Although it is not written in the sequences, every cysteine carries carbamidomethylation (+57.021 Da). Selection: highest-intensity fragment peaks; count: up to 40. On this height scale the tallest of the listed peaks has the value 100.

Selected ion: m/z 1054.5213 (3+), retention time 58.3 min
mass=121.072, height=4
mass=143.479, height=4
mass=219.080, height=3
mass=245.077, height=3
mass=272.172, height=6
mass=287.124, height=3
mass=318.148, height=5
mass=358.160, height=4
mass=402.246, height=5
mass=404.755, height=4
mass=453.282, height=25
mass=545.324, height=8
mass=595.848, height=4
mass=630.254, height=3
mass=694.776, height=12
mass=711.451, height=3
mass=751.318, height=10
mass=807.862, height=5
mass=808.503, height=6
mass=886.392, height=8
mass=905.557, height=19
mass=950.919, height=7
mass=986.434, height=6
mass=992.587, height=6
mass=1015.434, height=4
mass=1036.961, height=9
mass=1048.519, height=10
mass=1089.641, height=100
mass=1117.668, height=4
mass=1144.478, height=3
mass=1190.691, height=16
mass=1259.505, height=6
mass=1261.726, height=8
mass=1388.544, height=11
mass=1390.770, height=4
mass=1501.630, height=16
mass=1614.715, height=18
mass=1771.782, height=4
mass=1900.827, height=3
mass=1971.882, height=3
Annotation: none
Candidate: unknown

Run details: This sample is of Caenorhabditis elegans origin. Conditions of this sample: treatment: BS3 cross-linking; dose: 0.5 mM BS3; extract: in-gel trypsin digest of cross-linked bands. The proteins underwent trypsin digestion. The instrument used was Orbitrap Ascend.